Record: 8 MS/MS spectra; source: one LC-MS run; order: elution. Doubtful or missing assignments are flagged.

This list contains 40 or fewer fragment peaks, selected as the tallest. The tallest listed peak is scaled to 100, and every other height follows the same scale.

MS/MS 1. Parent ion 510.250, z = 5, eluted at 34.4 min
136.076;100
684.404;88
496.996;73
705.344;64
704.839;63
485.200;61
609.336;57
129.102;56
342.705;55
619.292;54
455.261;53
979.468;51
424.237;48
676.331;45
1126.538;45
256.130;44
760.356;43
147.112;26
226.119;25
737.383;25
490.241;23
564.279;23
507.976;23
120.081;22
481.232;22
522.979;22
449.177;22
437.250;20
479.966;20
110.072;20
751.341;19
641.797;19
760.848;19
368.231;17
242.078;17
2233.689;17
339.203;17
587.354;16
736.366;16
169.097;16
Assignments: 147.112 = y1, 736.366 = y6, 979.468 = y8, 490.241 = y8^2+, 1126.538 = y9, 676.331 = y11^2+, 704.839 = y12^2+, 368.231 = b4, 455.261 = b5, 609.336 = b7, 737.383 = b9, 129.102 = y1-H2O, 481.232 = y8-H2O^2+, 619.292 = y10-NH3^2+, 760.356 = y13-NH3^2+, 437.250 = b5-H2O, 169.097 = int. AP, 226.119 = int. PQ, 256.130 = int. PAS, 485.200 = int. PGAGSD, 110.072 = H immonium, 120.081 = F immonium, 705.344 = y12^2+ isotope
ID: KAPASPGAGSDAQGPQFGWDHSLHK with an M+1 precursor
P(correct): 90%

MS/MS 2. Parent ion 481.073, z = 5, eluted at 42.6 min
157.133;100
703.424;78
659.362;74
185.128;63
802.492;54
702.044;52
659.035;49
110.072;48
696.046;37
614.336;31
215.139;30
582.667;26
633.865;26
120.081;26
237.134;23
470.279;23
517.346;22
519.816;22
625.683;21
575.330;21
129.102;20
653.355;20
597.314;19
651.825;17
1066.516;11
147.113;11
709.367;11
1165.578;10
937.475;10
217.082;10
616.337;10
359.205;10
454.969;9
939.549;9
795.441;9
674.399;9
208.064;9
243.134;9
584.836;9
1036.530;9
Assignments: 147.113 = y1, 517.346 = y4, 703.424 = y5, 802.492 = y6, 939.549 = y7, 470.279 = y7^2+, 519.816 = y8^2+, 633.865 = y10^2+, 659.035 = y16^3+, 702.044 = y17^3+, 185.128 = b2, 129.102 = y1-H2O, 575.330 = y9-H2O^2+, 795.441 = b7-H2O, 157.133 = a2, 215.139 = int. TI, 237.134 = int. VH, 243.134 = int. LE, 110.072 = H immonium
ID: IALETERPPQVEVHVWTIRK
P(correct): 99%

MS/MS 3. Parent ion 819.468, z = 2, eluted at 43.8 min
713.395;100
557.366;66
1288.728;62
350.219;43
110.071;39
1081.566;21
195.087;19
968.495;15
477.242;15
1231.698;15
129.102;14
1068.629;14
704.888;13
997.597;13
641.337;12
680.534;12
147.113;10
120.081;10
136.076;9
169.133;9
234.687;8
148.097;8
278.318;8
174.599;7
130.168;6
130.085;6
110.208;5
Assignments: 147.113 = y1, 557.366 = y5, 997.597 = y9, 1068.629 = y10, 1231.698 = y11, 1288.728 = y12, 713.395 = y13^2+, 350.219 = b3, 641.337 = b6, 968.495 = b9, 1081.566 = b10, 129.102 = y1-H2O, 130.085 = y1-NH3, 704.888 = y13-NH3^2+, 195.087 = int. HG, 110.071 = H immonium, 136.076 = Y immonium
ID: VLHGYAAQQLPSLLK
P(correct): 90%

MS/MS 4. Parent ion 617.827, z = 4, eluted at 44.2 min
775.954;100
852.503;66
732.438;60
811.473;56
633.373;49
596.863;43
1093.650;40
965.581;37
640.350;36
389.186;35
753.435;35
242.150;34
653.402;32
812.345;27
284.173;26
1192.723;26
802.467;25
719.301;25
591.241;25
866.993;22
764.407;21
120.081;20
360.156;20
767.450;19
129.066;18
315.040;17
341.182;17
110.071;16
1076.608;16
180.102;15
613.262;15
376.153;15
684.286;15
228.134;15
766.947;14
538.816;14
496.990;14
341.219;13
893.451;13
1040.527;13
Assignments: 284.173 = y2, 640.350 = y5, 753.435 = y6, 852.503 = y7, 965.581 = y8, 1093.650 = y9, 1192.723 = y10, 596.863 = y10^2+, 653.402 = y11^2+, 732.438 = y13^2+, 775.954 = y14^2+, 811.473 = y15^2+, 129.066 = b2, 242.150 = b3, 389.186 = b4, 591.241 = b6, 719.301 = b7, 538.816 = y9-NH3^2+, 766.947 = y14-H2O^2+, 802.467 = y15-H2O^2+, 866.993 = y16-NH3^2+, 228.134 = int. VQ, 341.219 = int. IVQ, 376.153 = int. LM(ox)D, 110.071 = H immonium, 767.450 = y14-H2O^2+ isotope
ID: GALM(ox)DSQQASGTIVQIVINNKHK
P(correct): 99%

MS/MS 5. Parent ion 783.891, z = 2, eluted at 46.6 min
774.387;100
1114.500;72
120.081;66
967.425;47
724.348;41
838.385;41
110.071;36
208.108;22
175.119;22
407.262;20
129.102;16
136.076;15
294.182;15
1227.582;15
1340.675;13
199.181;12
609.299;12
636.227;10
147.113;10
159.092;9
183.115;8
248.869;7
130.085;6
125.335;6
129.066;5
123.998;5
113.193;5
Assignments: 175.119 = y1, 724.348 = y6, 838.385 = y7, 967.425 = y8, 1114.500 = y9, 1227.582 = y10, 1340.675 = y11, 208.108 = b2-H2O, 774.387 = precursor-H2O^2+, 120.081 = F immonium, 136.076 = Y immonium
ID: QPIIFENPMYSAR with an M+1 precursor
P(correct): 90%

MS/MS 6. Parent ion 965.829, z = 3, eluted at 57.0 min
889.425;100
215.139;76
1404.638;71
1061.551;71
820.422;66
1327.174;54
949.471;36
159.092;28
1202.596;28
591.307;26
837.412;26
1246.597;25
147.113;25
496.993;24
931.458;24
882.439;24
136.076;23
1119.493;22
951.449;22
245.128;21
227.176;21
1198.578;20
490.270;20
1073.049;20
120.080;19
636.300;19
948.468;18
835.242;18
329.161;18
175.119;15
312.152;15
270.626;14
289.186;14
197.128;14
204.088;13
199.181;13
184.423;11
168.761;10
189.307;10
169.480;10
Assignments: 147.113 = y1, 289.186 = y3, 490.270 = y5, 591.307 = y6, 820.422 = y8, 948.468 = y9, 1061.551 = y10, 931.458 = y9-NH3, 312.152 = b3-H2O, 837.412 = b14-H2O^2+, 215.139 = a2, 329.161 = int. WAA, 136.076 = Y immonium, 159.092 = W immonium, 949.471 = y9 isotope
ID: EISYENTQISRAIWAALQTQTSNAAK with an M+1 precursor
P(correct): 65%
Other candidates: EISYEN(deam)TQISRAIWAALQTQTSNAAK 15%; EISYENTQ(deam)ISRAIWAALQTQTSNAAK 5%

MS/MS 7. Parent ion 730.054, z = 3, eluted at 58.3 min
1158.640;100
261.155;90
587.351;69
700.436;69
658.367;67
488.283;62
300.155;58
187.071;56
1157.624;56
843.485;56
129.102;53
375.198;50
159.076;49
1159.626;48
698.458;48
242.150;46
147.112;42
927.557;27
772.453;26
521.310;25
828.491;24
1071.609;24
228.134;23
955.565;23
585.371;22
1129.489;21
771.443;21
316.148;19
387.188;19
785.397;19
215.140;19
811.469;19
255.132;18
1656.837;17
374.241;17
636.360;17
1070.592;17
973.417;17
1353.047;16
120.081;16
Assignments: 147.112 = y1, 261.155 = y2, 375.198 = y3, 488.283 = y4, 587.351 = y5, 700.436 = y6, 828.491 = y7, 927.557 = y8, 242.150 = b3, 129.102 = y1-H2O, 811.469 = y7-NH3, 1129.489 = b12-H2O
ID: GALMDSQQASGTIVQIVINNK with an M+1 precursor
P(correct): 90%

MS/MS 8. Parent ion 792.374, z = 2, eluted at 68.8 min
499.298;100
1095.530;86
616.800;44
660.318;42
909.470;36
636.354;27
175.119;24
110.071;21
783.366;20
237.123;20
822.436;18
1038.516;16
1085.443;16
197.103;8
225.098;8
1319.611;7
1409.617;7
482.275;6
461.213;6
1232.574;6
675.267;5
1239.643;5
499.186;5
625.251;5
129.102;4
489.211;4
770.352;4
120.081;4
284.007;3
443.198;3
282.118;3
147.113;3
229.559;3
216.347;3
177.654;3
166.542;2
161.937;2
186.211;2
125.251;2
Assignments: 175.119 = y1, 499.298 = y4, 636.354 = y5, 822.436 = y6, 909.470 = y7, 1038.516 = y8, 1095.530 = y9, 1232.574 = y10, 616.800 = y10^2+, 1319.611 = y11, 660.318 = y11^2+, 489.211 = b4, 675.267 = b6, 1085.443 = b9, 1409.617 = b12, 482.275 = y4-NH3, 237.123 = a2, 461.213 = a4, 783.366 = precursor-H2O^2+, 197.103 = int. SH-CO, 225.098 = int. SH, 282.118 = int. SHG, 110.071 = H immonium
ID: TYSHGESWHPNLR
P(correct): 99%

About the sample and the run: The analysed material came from Homo sapiens. Protease used: trypsin. Fragmentation method: HCD.